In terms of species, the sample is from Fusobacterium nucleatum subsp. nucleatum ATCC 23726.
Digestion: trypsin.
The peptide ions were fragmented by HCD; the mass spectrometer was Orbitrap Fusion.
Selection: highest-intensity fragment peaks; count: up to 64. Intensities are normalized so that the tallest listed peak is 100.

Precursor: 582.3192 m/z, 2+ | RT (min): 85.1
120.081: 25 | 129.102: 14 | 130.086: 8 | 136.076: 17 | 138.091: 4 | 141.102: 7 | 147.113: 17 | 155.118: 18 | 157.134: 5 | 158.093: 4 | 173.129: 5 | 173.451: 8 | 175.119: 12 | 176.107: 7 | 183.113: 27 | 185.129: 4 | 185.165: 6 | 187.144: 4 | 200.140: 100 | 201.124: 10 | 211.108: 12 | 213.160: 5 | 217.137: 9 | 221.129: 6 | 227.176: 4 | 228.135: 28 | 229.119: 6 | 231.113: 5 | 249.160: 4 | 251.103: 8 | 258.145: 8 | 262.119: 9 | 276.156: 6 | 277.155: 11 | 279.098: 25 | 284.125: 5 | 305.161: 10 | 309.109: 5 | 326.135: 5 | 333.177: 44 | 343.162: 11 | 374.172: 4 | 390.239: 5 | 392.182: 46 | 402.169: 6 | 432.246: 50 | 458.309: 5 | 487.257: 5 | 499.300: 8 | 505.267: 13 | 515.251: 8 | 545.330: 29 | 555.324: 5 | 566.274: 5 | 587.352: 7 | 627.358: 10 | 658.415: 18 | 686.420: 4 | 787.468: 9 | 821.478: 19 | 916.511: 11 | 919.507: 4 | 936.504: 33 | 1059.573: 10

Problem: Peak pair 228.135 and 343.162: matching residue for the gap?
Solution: The gap comes to 115.027. The residue that fits is aspartate (D), residue mass 115.027.

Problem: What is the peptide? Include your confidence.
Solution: NLDYLIVGEK (0.99)

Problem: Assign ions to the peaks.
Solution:
  129.10 y1-H2O
  130.09 y1-NH3
  136.08 imm Y
  147.11 y1
  185.17 int(IV-CO)
  200.14 a2
  201.12 int(LD-CO)
  211.11 b2-NH3
  213.16 int(IV)
  227.18 int(LI)
  228.14 b2
  229.12 int(LD)
  249.16 int(YL-CO)
  251.10 int(DY-CO)
  258.15 y2-H2O
  276.16 y2
  277.16 int(YL)
  279.10 int(DY)
  326.14 b3-NH3
  333.18 y3
  343.16 b3
  390.24 int(YLI)
  392.18 int(LDY)
  432.25 y4
  505.27 int(LDYL)
  545.33 y5
  658.42 y6
  821.48 y7
  936.50 y8

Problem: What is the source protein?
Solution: DNA ligase (ligA, Q8RI94), residues 657 to 666.

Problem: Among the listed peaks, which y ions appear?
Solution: y1, y2, y3, y4, y5, y6, y7 and y8.

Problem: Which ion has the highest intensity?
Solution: The ion observed at m/z 200.140 is a2. It represents the first 2 residues (NL), charge 1+, minus CO.

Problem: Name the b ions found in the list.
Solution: b2 and b3.